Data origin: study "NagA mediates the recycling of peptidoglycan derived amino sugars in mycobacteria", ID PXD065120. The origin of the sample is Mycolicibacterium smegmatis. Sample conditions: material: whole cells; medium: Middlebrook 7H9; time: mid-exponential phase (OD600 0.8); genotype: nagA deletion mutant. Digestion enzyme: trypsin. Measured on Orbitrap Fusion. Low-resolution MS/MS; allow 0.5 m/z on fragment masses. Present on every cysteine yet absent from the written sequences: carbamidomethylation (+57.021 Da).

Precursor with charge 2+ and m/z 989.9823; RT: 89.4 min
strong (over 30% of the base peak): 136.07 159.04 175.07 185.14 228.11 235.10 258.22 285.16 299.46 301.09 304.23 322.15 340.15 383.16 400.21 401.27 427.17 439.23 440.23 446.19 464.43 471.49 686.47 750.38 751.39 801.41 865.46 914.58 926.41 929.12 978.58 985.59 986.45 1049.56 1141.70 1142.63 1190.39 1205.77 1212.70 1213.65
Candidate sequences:
1. VQGDVGM[Oxidation]AGVAIDSILDM[Oxidation]R (very high, 99%)
Calculated monoisotopic mass: 1977.9500 Da | Error: +0.0 ppm | Share of listed intensity explained: 35% | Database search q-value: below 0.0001 | Protein's organism: Mycolicibacterium smegmatis | Precursor neutral mass: 1977.950 Da | Order not shown by the fragments: V1-Q2, V5-A8, G9-V10, S14-D17
Ion assignments: 175.07: y1, 322.15: y2, 750.38: y6, 865.46: y7, 978.58: y8, 1049.56: y9, 1205.77: y11, 228.11: b2, 285.16: b3, 400.21: b4, 304.23: y2-H2O, 383.16: b4-NH3